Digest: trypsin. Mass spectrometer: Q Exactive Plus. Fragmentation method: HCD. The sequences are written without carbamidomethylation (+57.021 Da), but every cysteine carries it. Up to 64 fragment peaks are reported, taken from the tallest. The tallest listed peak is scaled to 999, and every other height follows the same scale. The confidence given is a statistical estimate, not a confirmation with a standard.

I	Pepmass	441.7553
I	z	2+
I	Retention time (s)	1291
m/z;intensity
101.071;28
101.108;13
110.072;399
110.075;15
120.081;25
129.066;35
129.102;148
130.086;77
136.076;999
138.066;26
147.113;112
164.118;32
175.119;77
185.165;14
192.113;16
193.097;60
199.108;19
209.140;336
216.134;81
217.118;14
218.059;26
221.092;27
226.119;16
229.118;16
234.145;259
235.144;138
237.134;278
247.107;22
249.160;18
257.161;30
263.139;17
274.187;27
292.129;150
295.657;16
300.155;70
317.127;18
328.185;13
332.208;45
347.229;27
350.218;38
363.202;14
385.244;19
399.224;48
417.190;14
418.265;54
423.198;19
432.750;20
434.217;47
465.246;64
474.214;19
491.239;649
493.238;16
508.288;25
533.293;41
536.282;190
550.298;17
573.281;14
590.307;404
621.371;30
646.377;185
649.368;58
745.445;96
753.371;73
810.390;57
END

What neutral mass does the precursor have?
881.496 Da; that is (m/z − 1.00728) times 2.

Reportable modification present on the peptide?
No reportable modification.

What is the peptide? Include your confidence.
HVIDAISK
Confidence: 0.99
Not ruled out: none close

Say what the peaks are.
* 101.108 = K immonium
* 110.072 = H immonium
* 129.102 = y1-H2O
* 130.086 = y1-NH3
* 147.113 = y1
* 209.140 = a2
* 216.134 = y2-H2O
* 217.118 = y2-NH3
* 234.145 = y2
* 237.134 = b2
* 300.155 = internal-IDA
* 328.185 = internal-VID
* 332.208 = b3-H2O
* 347.229 = y3
* 350.218 = b3
* 399.224 = internal-VIDA
* 418.265 = y4
* 432.750 = parent-H2O++
* 465.246 = b4
* 508.288 = a5
* 533.293 = y5
* 536.282 = b5
* 621.371 = a6
* 646.377 = y6
* 649.368 = b6
* 745.445 = y7
Further peaks fit a co-eluting peptide: AGYVGCVR [z=2] - b2 129.066, y1 175.119, y2 274.187, b3 292.129, y3 434.217, y4 491.239, y5 590.307, y6 753.371, y7 810.390